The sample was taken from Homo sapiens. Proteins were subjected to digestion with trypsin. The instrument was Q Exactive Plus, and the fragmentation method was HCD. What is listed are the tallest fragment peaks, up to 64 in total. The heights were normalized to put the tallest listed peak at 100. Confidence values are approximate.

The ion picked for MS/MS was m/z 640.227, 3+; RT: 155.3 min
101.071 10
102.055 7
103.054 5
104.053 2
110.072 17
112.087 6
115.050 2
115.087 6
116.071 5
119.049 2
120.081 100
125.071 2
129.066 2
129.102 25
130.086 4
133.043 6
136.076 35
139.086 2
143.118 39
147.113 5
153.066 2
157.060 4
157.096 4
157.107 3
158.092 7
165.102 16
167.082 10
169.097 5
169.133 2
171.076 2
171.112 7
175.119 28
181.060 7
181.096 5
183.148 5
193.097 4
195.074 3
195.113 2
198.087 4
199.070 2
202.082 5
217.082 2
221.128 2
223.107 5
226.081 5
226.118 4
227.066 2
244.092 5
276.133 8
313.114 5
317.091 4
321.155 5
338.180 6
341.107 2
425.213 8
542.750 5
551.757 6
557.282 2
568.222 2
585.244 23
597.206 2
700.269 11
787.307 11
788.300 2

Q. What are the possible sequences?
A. GLFQDEDS[+79.9663]C[+57.0215]SDC[+57.0215]SYR (confidence 90%) / GLFQDEDSC[+57.0215]S[+79.9663]DC[+57.0215]SYR (confidence 5%)

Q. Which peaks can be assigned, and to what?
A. imm Q = 101.071 | imm E = 102.055 | imm R-17 = 112.087 | imm F = 120.081 | imm C(cam) = 133.043 | imm Y = 136.076 | a2 = 143.118 | y1-18 = 157.107 | y1-17 = 158.092 | b2 = 171.112 | y1 = 175.119 | internal QD = 244.092 | internal FQ = 276.133 | y2-17 = 321.155 | y2 = 338.180 | y3 = 425.213 | y4-17 = 568.222 | y4 = 585.244 | y5 = 700.269 | y6 = 787.307

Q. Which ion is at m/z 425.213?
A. It is y3 at m/z 425.213: the last 3 residues (SYR), charge 1+.

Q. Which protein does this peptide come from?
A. SHC SH2 domain-binding protein 1 (SHCBP1, Q8NEM2), residues 35 to 49.